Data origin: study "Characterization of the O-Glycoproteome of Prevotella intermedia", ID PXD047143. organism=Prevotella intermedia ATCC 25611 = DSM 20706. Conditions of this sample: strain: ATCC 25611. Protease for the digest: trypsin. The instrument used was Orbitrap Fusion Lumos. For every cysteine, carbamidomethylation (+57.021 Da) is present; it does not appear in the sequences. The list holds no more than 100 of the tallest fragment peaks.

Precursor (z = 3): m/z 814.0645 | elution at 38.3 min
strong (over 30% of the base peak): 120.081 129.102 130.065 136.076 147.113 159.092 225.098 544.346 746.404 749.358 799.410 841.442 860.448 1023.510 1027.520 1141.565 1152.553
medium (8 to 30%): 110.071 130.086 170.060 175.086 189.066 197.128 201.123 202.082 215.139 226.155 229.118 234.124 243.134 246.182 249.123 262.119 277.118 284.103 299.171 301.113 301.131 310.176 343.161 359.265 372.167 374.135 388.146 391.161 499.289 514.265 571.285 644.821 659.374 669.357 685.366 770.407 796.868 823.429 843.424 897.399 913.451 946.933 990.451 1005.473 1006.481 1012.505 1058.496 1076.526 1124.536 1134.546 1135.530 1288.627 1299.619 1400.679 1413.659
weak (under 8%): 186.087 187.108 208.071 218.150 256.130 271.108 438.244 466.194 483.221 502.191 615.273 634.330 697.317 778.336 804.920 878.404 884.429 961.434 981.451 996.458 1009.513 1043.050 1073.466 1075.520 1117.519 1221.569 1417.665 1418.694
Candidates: {"IDNPKTTAWNFEYNSDGQLVK": 0.99}
Modifications: none
Molecular formula: C109H162N28O36
Error: +0.4 ppm
Residues whose order the peaks leave open: I1-D2, P4-T6, G17-Q18
Marked peaks: 120.081 (immonium F), 129.102 (y1-H2O), 130.086 (y1-NH3), 136.076 (immonium Y), 147.113 (y1), 159.092 (immonium W), 186.087 (internal GQ), 201.123 (a2), 202.082 (internal NS), 226.155 (internal PK), 229.118 (b2), 234.124 (internal NF-CO), 246.182 (y2), 249.123 (internal FE-CO), 262.119 (internal NF), 277.118 (internal FE), 299.171 (internal GQL), 301.113 (internal DGQ), 301.131 (internal WN), 343.161 (b3), 359.265 (y3), 372.167 (internal AWN), 388.146 (internal SDGQ), 391.161 (internal NFE), 499.289 (internal PKTTA), 514.265 (b9++), 544.346 (y5), 571.285 (b10++), 644.821 (b11++), 659.374 (y6), 669.357 (b6), 685.366 (internal PKTTAW), 746.404 (y7), 770.407 (b7), 823.429 (b8-H2O), 841.442 (b8), 843.424 (y8-NH3), 860.448 (y8), 1006.481 (y9-NH3), 1009.513 (b9-H2O), 1023.510 (y9), 1027.520 (b9), 1124.536 (b10-NH3), 1134.546 (y10-H2O), 1135.530 (y10-NH3), 1141.565 (b10), 1152.553 (y10), 1288.627 (b11), 1299.619 (y11), 1413.659 (y12), 1417.665 (b12)